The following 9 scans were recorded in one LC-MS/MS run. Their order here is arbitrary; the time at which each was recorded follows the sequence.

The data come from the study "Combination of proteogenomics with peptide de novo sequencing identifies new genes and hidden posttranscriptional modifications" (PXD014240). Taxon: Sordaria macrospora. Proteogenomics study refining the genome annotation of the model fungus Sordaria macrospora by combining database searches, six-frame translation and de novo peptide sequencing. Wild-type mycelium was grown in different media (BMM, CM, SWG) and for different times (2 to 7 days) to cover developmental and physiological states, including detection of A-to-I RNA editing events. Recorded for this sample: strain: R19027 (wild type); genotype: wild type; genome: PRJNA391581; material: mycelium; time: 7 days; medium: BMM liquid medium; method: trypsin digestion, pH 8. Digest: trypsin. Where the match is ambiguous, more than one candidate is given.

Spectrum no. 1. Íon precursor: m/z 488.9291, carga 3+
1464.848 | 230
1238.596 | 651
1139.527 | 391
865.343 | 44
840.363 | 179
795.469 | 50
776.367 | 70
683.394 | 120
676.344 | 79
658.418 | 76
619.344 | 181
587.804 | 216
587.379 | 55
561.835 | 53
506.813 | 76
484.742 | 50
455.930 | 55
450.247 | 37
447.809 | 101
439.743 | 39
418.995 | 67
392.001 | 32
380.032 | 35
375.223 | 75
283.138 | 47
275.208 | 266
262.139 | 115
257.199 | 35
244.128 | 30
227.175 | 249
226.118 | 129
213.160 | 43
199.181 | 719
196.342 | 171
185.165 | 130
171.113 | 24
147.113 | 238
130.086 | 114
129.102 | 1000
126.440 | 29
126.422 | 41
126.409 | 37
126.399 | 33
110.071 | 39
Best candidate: LLVGNKSDM[+15.9949]TDKK
P(correct): 99%
Fragment matches: 129.102 y1-18 | 130.086 y1-17 | 147.113 y1 | 185.165 int LV-28 | 199.181 a2 | 213.160 int LV | 227.175 b2 | 244.128 int DK | 275.208 y2 | 484.742 y8(2+) | 676.344 y12(2+) | 840.363 y7 | 1139.527 y10 | 1238.596 y11
RT (min): 4.8

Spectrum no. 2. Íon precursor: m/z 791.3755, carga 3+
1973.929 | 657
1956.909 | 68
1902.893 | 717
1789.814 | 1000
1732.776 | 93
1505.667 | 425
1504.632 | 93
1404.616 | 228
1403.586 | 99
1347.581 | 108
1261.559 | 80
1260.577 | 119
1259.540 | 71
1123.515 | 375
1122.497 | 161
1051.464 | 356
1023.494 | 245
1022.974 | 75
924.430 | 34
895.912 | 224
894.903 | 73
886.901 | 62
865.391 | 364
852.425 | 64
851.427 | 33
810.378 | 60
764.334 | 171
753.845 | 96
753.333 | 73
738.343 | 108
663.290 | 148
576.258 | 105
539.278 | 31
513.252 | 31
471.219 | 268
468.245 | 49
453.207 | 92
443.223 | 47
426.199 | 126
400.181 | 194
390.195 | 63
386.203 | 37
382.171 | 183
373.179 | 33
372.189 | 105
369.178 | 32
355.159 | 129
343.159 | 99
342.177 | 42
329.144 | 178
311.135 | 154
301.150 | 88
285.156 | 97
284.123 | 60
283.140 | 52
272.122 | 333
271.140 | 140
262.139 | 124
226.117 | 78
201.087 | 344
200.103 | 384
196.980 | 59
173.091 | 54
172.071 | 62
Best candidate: GAAEAAIGNITGSHAWTTSGEQDK
P(correct): 99%
Fragment matches: 200.103 b3 | 262.139 y2 | 272.122 int AAE | 285.156 int IGN | 301.150 a4 | 311.135 b4-18 | 329.144 b4 | 343.159 int AAEA | 372.189 y3-18 | 382.171 b5-18 | 386.203 int GNIT | 390.195 y3 | 400.181 b5 | 443.223 a6 | 453.207 b6-18 | 471.219 b6 | 576.258 y5 | 663.290 y6 | 738.343 b9-17 | 764.334 y7 | 851.427 b10-17 | 865.391 y8 | 894.903 y17(2+) | 1051.464 y9 | 1122.497 y10 | 1259.540 y11 | 1403.586 y13 | 1504.632 y14
RT (min): 46.3

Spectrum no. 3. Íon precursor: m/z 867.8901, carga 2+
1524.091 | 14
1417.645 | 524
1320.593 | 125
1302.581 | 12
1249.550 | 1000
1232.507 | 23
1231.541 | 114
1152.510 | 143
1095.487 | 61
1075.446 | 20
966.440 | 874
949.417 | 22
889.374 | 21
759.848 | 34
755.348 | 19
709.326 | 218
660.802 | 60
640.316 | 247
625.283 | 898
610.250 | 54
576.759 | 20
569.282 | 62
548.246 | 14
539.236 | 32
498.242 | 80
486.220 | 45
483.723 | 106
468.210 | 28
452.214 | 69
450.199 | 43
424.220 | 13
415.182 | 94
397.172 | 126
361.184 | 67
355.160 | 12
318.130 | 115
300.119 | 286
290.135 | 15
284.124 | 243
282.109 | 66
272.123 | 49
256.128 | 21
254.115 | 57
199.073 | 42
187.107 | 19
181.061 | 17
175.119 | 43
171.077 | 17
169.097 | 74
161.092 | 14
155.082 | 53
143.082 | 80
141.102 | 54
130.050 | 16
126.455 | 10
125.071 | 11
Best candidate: [+42.0106]-SSTPAPGEPNDAAHGER
P(correct): 99%
Fragment matches: 130.050 b1 | 141.102 int PA-28 | 143.082 int AA | 155.082 int PG | 169.097 int PA | 175.119 y1 | 199.073 b2-18 | 284.124 int PGE | 290.135 a3 | 300.119 b3-18 | 318.130 b3 | 355.160 int APGE | 361.184 y3 | 397.172 b4-18 | 415.182 b4 | 452.214 int PAPGE | 468.210 b5-18 | 483.723 y9(2+) | 486.220 b5 | 498.242 y4 | 539.236 y10-18(2+) | 548.246 y10(2+) | 569.282 y5 | 576.759 y11(2+) | 610.250 int PGEPND | 625.283 y12(2+) | 640.316 y6 | 660.802 y13(2+) | 709.326 y14(2+) | 755.348 y7 | 759.848 y15(2+) | 949.417 y9-17 | 966.440 y9 | 1095.487 y10 | 1152.510 y11 | 1231.541 y12-18 | 1249.550 y12 | 1302.581 y13-18 | 1320.593 y13 | 1417.645 y14
RT (min): 17.6

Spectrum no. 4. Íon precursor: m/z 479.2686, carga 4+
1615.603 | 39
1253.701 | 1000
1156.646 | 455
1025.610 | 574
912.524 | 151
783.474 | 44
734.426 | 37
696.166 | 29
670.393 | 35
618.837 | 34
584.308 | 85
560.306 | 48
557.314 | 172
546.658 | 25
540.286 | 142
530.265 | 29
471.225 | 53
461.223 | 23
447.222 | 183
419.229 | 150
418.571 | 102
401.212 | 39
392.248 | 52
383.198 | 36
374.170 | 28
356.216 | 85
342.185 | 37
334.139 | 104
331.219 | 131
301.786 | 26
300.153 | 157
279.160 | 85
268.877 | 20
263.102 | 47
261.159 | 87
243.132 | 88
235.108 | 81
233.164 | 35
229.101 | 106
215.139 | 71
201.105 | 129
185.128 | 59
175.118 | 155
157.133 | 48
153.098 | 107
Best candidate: IADFLTPMLELIPERR
P(correct): 99%
Fragment matches: 157.133 a2 | 175.118 y1 | 185.128 b2 | 201.105 int PM-28 | 215.139 int LT | 229.101 int PM | 233.164 int FL-28 | 235.108 int DF-28 | 243.132 int LE | 261.159 int FL | 263.102 int DF | 279.160 y4(2+) | 300.153 b3 | 331.219 y2 | 334.139 int ADF | 342.185 int PML | 356.216 int LEL | 374.170 int MLE | 392.248 y6(2+) | 418.571 y10(3+) | 419.229 a4 | 447.222 b4 | 471.225 int PMLE | 540.286 y4-17 | 557.314 y4 | 560.306 b5 | 584.308 int PMLEL | 618.837 y10-17(2+) | 670.393 y5 | 734.426 y12(2+) | 783.474 y6 | 912.524 y7 | 1025.610 y8 | 1156.646 y9 | 1253.701 y10
RT (min): 94.4

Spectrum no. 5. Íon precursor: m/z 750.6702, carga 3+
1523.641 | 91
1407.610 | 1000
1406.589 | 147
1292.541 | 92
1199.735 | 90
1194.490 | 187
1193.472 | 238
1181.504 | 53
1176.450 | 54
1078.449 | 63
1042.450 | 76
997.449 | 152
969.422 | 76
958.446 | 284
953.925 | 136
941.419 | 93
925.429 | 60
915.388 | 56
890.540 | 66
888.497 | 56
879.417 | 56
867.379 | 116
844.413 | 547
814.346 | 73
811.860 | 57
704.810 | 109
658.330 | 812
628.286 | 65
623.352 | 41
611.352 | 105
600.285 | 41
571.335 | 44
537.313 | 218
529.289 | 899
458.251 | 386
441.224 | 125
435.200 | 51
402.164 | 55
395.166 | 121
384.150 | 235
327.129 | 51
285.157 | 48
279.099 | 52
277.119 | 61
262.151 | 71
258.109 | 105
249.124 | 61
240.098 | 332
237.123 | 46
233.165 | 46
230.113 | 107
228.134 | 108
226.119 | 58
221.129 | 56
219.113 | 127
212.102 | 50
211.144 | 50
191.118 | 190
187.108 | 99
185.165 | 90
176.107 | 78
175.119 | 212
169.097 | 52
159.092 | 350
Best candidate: FTNQHGETYDVNWEAPWR
P(correct): 99%
Fragment matches: 159.092 imm W | 169.097 int AP | 175.119 y1 | 221.129 a2 | 249.124 b2 | 279.099 int YD | 441.224 y3-17 | 458.251 y3 | 529.289 y4 | 600.285 a5 | 628.286 b5 | 658.330 y5 | 811.860 y13(2+) | 814.346 b7 | 844.413 y6 | 915.388 b8 | 941.419 y7-17 | 958.446 y7 | 1078.449 b9 | 1176.450 b10-17 | 1193.472 b10 | 1292.541 b11 | 1406.589 b12
RT (min): 59.2

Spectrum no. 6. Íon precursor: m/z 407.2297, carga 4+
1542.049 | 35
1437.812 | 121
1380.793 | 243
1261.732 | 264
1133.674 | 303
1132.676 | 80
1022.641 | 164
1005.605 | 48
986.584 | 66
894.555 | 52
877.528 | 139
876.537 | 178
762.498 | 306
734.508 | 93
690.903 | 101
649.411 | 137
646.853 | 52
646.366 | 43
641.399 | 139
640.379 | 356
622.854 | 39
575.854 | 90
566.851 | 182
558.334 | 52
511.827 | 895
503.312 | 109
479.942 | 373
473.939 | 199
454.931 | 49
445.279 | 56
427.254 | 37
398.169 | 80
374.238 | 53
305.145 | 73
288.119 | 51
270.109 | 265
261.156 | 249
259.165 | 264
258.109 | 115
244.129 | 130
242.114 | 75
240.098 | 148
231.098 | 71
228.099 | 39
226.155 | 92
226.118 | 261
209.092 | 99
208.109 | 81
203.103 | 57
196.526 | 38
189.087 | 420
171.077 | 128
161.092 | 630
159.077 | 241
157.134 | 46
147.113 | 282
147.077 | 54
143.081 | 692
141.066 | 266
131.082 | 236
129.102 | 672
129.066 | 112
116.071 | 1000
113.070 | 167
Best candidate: STGTEQPKRPVAINK
P(correct): 99%
Fragment matches: 129.102 y1-18 | 131.082 y2(2+) | 141.066 int TG-18 | 147.113 y1 | 159.077 int TG | 161.092 a2 | 171.077 b2-18 | 189.087 b2 | 203.103 int TE-28 | 226.118 int QP | 226.155 int PK | 228.099 b3-18 | 231.098 int TE | 240.098 int EQ-18 | 244.129 y2-17 | 258.109 int EQ | 261.156 y2 | 270.109 int GTE-18 | 288.119 int GTE | 374.238 y3 | 427.254 y11(3+) | 445.279 y4 | 479.942 y13(3+) | 503.312 y9-17(2+) | 511.827 y9(2+) | 575.854 y10(2+) | 640.379 y11(2+) | 641.399 y6 | 649.411 int PKRPVA | 690.903 y12(2+) | 1022.641 y9 | 1133.674 y10-17 | 1261.732 y11-18 | 1380.793 y12 | 1437.812 y13
RT (min): 5.9

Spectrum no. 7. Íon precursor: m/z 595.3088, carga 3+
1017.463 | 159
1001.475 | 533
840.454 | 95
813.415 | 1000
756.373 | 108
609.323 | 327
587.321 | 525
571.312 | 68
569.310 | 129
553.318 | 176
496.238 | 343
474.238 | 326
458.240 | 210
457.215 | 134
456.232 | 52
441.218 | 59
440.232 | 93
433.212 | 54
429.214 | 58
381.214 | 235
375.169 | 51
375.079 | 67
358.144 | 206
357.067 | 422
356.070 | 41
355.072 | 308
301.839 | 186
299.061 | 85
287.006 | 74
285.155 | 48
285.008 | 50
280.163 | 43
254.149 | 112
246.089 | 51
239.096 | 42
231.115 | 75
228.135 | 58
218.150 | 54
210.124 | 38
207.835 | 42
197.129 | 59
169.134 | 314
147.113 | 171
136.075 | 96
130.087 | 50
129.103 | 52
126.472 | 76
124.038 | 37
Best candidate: QVM[+15.9949]VIPVGMGFLDYAK
P(correct): 99%
Fragment matches: 129.103 y1-18 | 130.087 y1-17 | 136.075 imm Y | 147.113 y1 | 169.134 int PV-28 | 197.129 int PV | 210.124 b2-18 | 218.150 y2 | 228.135 b2 | 246.089 int GMG | 254.149 int PVG | 358.144 b3-17 | 375.169 b3 | 381.214 y3 | 456.232 b4-18 | 457.215 b4-17 | 474.238 b4 | 496.238 y4 | 569.310 b5-18 | 587.321 b5 | 609.323 y5 | 813.415 y7 | 840.454 b8 | 1001.475 y9
RT (min): 91.5

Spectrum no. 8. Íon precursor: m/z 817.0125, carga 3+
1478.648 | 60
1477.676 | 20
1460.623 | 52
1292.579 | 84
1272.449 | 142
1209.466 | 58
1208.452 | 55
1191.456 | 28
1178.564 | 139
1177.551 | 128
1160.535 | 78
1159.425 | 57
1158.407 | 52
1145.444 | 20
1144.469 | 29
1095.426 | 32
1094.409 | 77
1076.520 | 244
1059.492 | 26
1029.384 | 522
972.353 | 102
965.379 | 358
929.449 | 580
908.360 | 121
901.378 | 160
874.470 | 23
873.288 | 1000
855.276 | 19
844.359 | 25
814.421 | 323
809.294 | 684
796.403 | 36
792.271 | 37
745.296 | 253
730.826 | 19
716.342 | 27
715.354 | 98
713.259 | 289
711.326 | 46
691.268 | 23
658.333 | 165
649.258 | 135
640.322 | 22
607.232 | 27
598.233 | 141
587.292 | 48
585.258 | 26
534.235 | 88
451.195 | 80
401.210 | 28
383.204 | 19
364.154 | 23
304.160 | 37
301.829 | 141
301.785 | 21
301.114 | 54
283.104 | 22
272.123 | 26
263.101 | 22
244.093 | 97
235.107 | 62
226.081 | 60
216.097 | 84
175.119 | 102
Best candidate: KGNTWAGVDFTNEGVC[+57.0215]DM[+15.9949]M[+15.9949]ER
P(correct): 99%
Fragment matches: 175.119 y1 | 216.097 int NT | 226.081 int NE-18 | 235.107 int DF-28 | 244.093 int NE | 263.101 int DF | 272.123 int GVD | 283.104 int NEG-18 | 301.114 int NEG | 304.160 y2 | 383.204 b4-18 | 401.210 b4 | 451.195 y3 | 534.235 y4-64 | 587.292 b5 | 598.233 y4 | 640.322 b6-18 | 649.258 y5-64 | 658.333 b6 | 713.259 y5 | 715.354 b7 | 730.826 b14-17(2+) | 796.403 b8-18 | 809.294 y13-18(2+) | 814.421 b8 | 855.276 y6-18 | 873.288 y6 | 908.360 y7-64 | 929.449 b9 | 965.379 y8-64 | 972.353 y7 | 1029.384 y8 | 1059.492 b10-17 | 1076.520 b10 | 1158.407 y9 | 1160.535 b11-17 | 1177.551 b11 | 1178.564 b11 iso1 | 1272.449 y10 | 1460.623 b14-17 | 1477.676 b14
RT (min): 45.6

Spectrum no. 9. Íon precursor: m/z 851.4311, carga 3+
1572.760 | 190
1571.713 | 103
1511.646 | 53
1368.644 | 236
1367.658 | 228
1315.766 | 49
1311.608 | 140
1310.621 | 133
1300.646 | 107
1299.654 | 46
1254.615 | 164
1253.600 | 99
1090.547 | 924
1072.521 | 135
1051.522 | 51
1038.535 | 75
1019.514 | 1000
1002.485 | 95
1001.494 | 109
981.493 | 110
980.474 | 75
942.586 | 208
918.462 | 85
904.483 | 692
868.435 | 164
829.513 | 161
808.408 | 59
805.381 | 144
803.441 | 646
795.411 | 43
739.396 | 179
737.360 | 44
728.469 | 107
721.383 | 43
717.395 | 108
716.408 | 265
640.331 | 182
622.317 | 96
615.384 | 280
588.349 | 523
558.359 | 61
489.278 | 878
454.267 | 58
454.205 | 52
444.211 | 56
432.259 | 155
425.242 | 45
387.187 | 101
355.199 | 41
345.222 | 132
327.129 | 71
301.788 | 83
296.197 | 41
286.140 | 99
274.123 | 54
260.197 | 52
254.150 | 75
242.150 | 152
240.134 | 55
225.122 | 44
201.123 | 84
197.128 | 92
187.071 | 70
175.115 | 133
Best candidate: ADVTGPVVEIGFGGYADTSQVGSGLR
P(correct): 90%
Fragment matches: 187.071 b2 | 197.128 int PV | 201.123 int VT | 254.150 int GPV | 286.140 b3 | 296.197 int PVV | 345.222 y3 | 355.199 int VTGP | 387.187 b4 | 425.242 int PVVE | 432.259 y4 | 444.211 b5 | 489.278 y5 | 588.349 y6 | 622.317 b7-18 | 640.331 b7 | 716.408 y7 | 721.383 b8-18 | 739.396 b8 | 803.441 y8 | 868.435 b9 | 904.483 y9 | 1001.494 y10-18 | 1002.485 y10-17 | 1019.514 y10 | 1038.535 b11 | 1072.521 y11-18 | 1090.547 y11 | 1253.600 y12 | 1299.654 b14 | 1310.621 y13 | 1367.658 y14
Probable co-eluting peptide: IQYGDGSTASGTVGTDVITLGGLQIK (3+), giving 242.150 b2 | 260.197 y2 | 558.359 y5 | 615.384 y6 | 728.469 y7 | 829.513 y8
RT (min): 79.8